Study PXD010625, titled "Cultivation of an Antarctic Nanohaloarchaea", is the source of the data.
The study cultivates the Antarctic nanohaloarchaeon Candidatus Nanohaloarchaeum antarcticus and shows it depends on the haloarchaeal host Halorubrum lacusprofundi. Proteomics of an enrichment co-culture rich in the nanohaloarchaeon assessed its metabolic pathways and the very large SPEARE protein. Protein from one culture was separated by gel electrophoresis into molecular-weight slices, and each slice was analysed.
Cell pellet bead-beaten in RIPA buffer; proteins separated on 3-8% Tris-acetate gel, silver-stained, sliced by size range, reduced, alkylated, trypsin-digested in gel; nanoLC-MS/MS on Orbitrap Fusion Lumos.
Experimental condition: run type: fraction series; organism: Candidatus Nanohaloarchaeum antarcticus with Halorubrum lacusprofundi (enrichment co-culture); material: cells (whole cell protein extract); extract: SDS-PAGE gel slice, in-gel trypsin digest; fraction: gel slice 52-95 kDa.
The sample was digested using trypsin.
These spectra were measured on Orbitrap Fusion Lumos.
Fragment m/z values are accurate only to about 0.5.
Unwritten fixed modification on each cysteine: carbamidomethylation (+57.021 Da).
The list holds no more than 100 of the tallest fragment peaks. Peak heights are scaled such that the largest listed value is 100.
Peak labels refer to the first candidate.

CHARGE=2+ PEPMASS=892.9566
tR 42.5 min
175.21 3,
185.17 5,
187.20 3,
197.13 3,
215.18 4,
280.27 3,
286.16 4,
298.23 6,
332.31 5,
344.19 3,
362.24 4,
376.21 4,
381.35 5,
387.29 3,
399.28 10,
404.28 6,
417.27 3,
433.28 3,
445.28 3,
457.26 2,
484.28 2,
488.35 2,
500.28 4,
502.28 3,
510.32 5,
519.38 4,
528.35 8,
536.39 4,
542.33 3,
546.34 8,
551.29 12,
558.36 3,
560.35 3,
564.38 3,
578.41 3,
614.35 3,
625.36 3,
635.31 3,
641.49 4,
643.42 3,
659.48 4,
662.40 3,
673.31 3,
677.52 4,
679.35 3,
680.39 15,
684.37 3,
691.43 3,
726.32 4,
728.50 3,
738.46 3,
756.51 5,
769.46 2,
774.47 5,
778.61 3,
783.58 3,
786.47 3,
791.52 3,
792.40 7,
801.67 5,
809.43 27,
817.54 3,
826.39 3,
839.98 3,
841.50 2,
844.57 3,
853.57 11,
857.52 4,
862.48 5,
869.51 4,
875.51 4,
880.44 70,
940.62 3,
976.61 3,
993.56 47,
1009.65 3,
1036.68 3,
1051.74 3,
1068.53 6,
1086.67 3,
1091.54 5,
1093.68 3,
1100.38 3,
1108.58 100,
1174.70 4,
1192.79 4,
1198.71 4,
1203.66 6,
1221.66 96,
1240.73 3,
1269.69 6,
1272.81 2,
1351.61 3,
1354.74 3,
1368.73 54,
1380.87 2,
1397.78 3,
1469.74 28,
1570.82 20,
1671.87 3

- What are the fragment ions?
  175.21 (y1), 404.28 (y4), 551.29 (y5), 680.39 (y6), 809.43 (y7), 880.44 (y8), 993.56 (y9), 1108.58 (y10), 1221.66 (y11), 1368.73 (y12), 1469.74 (y13), 1570.82 (y14), 1671.87 (y15), 215.18 (b2), 417.27 (b4), 564.38 (b5), 677.52 (b6), 976.61 (b9), 387.29 (y4-NH3), 662.40 (y6-H2O), 862.48 (y8-H2O), 1091.54 (y10-NH3), 1203.66 (y11-H2O), 197.13 (b2-H2O), 298.23 (b3-H2O), 399.28 (b4-H2O), 546.34 (b5-H2O), 659.48 (b6-H2O), 774.47 (b7-H2O), 187.20 (a2), 536.39 (a5)

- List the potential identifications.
  LTTTFLDIAEEFGATR
Conf.: 99%
Other contenders: n/a

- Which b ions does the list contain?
  b2, b4, b5, b6 and b9.

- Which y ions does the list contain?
  y1, y4, y5, y6, y7, y8, y9, y10, y11, y12, y13, y14 and y15.

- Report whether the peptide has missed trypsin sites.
  None were missed.

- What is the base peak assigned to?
  The ion y10 gives the peak at m/z 1108.58; it corresponds to the last 10 residues (DIAEEFGATR), charge 1+.